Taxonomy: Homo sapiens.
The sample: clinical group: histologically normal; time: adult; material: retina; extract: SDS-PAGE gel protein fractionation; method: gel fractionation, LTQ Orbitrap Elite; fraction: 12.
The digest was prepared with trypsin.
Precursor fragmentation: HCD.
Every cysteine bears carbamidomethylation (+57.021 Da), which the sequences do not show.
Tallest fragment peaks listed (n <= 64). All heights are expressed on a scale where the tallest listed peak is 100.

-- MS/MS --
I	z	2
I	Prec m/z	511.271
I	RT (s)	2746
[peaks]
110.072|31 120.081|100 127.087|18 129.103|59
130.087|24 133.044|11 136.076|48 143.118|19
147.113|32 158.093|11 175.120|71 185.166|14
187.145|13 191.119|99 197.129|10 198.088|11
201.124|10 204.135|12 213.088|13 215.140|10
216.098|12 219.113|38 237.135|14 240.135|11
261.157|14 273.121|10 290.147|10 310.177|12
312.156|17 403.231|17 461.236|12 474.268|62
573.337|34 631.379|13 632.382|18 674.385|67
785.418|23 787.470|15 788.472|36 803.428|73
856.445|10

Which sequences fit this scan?
AFETVAIDR
Reliability: 85%
Not ruled out: AFETVALDR [10%]
Mass alone cannot separate the I and L versions.

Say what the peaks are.
120.081 -> immonium F | 158.093 -> y(1)-NH3 | 175.120 -> y(1) | 191.119 -> a(2) | 201.124 -> internal-TV | 219.113 -> b(2) | 273.121 -> y(2)-NH3 | 290.147 -> y(2) | 403.231 -> y(3) | 474.268 -> y(4) | 573.337 -> y(5) | 674.385 -> y(6) | 785.418 -> y(7)-H2O | 803.428 -> y(7)

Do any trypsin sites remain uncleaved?
It has none.

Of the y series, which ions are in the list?
y1, y2, y3, y4, y5, y6 and y7.